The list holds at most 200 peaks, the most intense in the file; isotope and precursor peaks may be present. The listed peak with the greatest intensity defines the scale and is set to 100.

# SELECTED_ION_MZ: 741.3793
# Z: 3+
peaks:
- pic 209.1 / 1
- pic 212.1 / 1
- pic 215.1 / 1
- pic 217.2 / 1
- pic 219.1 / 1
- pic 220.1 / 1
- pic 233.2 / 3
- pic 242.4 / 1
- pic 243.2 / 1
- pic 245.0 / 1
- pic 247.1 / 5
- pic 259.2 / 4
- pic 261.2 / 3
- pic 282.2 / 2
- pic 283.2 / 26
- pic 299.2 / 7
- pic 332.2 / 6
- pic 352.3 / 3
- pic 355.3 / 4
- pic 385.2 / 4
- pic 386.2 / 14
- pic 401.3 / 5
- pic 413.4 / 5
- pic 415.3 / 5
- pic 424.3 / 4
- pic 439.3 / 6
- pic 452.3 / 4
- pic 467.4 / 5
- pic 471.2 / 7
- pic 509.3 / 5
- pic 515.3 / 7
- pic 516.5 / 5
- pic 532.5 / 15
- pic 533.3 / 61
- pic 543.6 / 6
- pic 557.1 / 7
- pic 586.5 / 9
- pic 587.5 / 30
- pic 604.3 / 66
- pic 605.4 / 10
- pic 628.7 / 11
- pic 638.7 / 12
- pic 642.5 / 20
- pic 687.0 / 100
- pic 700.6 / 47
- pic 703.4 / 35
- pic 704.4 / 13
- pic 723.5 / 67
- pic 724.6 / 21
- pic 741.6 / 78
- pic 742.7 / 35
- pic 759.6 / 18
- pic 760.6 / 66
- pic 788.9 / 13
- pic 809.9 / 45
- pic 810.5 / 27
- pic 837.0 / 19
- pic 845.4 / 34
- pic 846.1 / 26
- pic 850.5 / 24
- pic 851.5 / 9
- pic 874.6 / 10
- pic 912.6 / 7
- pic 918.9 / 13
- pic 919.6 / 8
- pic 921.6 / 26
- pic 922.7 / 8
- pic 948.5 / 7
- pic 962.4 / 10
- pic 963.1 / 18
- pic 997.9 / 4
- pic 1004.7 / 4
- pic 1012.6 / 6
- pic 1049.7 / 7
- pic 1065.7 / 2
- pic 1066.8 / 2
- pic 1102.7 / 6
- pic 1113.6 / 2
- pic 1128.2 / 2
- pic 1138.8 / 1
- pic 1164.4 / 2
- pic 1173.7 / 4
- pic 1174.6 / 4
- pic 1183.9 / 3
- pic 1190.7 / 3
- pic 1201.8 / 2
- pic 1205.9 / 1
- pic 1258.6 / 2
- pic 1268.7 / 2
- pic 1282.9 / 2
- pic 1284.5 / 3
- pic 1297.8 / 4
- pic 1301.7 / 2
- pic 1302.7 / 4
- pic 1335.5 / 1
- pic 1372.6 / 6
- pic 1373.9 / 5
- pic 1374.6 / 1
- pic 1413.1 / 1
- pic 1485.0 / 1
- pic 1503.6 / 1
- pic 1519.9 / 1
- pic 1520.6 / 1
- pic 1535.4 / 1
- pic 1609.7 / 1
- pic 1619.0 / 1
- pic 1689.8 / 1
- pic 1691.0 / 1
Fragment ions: a2 at 233.2, b2 at 261.2, y2 at 299.2, b3 at 332.2, y6++ at 352.3, y3 at 386.2, b4-H2O at 401.3, b5 at 532.5, y4 at 533.3, b11++ at 587.5, y5 at 604.3, y5 isotope at 605.4, b12-H2O++ at 642.5, b13++ at 687.0, y6 at 703.4, y6 isotope at 704.4, y13-H2O++ at 723.5, b7 at 759.6, b14++ at 760.6, y14++ at 788.9, b15++ at 809.9, b16++ at 845.4, y15++ at 846.1, y7 at 850.5, y7 isotope at 851.5, b8 at 874.6, b17++ at 918.9, y8 at 921.6, y8 isotope at 922.7, b18++ at 962.4, y9 at 1049.7, b10 at 1102.7, b11 at 1173.7, b12 at 1301.7, b13 at 1372.6
Suggested sequence: FLASLNLDNNAQAFVAFSNR[Label:13C(6)15N(4)], confident
Monoisotopic mass: 2221.1155 Da; Precursor mass error: +0.2 ppm; Bond coverage: 15 of 19; Source protein: Putative dipeptidase SAV1751 (SAV1751, Q7A2R1); Position in protein: 286-305; Organism: Staphylococcus aureus; Order not shown by the fragments: F1-L2, S4-L5, N19-R20

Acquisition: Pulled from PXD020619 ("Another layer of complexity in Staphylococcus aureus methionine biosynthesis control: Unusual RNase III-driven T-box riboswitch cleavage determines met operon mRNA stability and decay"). Sample species: Staphylococcus aureus subsp. aureus str. Newman. Experimental condition: strain: Newman; material: cells; medium: chemically defined medium without methionine; treatment: methionine addition after methionine deprivation; dose: 10 mM methionine. Protease used: trypsin. MS2 resolution: low (0.5 m/z tolerance).